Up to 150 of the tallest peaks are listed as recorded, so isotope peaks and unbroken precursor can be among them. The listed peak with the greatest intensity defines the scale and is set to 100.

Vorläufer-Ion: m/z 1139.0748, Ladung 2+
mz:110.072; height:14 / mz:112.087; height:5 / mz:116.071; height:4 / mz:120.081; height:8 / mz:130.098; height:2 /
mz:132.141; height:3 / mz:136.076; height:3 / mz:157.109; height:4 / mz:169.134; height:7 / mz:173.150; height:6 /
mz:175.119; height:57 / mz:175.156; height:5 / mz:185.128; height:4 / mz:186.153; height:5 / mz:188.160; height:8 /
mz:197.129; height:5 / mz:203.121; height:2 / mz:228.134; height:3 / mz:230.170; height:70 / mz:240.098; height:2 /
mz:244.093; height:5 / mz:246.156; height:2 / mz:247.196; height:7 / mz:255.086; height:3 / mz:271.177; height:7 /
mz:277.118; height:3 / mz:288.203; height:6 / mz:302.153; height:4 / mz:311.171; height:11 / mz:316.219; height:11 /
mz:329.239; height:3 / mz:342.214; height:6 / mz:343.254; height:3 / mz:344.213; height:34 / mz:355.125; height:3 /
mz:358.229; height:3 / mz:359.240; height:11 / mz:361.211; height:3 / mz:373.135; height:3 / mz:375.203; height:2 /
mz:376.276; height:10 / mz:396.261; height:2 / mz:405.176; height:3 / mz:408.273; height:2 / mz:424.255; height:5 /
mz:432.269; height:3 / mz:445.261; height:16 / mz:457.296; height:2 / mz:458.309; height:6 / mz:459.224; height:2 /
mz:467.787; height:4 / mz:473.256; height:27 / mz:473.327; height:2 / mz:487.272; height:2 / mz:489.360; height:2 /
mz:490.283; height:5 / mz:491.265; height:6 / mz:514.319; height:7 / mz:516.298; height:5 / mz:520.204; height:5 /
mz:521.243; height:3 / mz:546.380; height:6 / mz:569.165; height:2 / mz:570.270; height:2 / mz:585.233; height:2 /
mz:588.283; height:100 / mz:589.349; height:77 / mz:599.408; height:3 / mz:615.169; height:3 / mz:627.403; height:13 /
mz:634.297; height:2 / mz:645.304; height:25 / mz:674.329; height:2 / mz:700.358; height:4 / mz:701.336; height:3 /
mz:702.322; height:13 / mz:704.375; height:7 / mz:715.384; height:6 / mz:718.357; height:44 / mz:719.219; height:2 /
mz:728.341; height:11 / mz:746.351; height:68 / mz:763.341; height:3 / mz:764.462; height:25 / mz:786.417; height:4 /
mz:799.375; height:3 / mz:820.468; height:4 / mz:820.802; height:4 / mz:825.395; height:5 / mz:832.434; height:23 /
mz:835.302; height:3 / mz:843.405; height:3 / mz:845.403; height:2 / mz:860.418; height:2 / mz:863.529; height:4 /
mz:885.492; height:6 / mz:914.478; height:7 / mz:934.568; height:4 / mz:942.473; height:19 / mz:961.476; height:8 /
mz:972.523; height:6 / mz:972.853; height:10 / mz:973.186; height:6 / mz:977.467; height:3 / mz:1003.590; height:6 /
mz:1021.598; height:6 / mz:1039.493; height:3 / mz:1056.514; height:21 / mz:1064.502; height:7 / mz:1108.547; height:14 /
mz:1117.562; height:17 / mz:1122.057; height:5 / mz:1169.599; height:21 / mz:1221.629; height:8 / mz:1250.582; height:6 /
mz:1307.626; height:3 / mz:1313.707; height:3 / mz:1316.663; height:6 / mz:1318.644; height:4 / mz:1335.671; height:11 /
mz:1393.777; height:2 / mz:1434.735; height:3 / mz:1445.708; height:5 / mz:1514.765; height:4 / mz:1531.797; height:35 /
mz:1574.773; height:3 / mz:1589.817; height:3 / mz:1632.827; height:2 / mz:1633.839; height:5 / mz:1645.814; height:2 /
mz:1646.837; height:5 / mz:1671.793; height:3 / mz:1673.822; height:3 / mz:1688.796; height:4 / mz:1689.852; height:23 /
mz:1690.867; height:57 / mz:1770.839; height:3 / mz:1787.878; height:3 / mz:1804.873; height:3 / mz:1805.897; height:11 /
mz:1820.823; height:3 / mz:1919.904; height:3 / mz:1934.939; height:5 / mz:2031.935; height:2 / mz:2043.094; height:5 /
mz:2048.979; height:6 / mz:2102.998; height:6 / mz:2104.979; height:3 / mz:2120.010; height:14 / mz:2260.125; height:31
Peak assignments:
y1 +R	175.12
y2 +L	288.20
y3 +A	359.24
y4 +V	458.31
y5 +M	589.35
y6 +D	704.38
y7 +Q	832.43
y8 +E	961.48
y9 +F	1108.55
y10 +L	1221.63
y11 +N	1335.67
y12 +V	1434.74
y13 +P	1531.80
y14 +T	1632.83
y15 +G	1689.85
y16 +D	1804.87
b1 +(tmt)-N	344.21
b2 +E	473.26
b3 +D	588.28
b4 +G	645.30
b5 +T	746.35
b6 +P	843.41
b7 +V	942.47
b8 +N	1056.51
b9 +L	1169.60
b10 +F	1316.66
b11 +E	1445.71
b13 +QD	1688.80
y1-H2O	157.11
y2-NH3	271.18
y3-NH3	342.21
y11-NH3	1318.64
y13-NH3	1514.77
y16-NH3	1787.88
b3-H2O	570.27
b5-H2O	728.34
b6-H2O	825.40
b8-NH3	1039.49
a1	316.22
a2	445.26
a5	718.36
a7	914.48
internal PV-CO	169.13
internal AL	185.13
internal PV	197.13
internal NL	228.13
internal QD	244.09
internal FE	277.12
internal MVA	302.15
internal PVN	311.17
internal EQD-H2O	355.13
internal EQD	373.14
internal NLF	375.20
internal FEQ	405.18
internal PVNL	424.26
internal FEQD	520.20
Imm-R-NH3	112.09
Imm-F	120.08
cleaved tag	230.17
Match: (tmt)-NEDGTPVNLFEQDMVALR - 99%
Modifications: a TMT 6/10/11-plex tag on the N-terminus
Formula: C95[13C]4H158N25[15N]O33S
Share of listed intensity explained: 63%
Backbone bonds with an ion: 17 of 17
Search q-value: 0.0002
Observed mass: 2276.135 Da

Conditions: Sample: Staphylococcus aureus. Recorded for this sample: tmt mix: ticagrelor doses and temperatures (2D thermal proteome profiling). enzyme=trypsin. For these measurements the instrument was Q Exactive.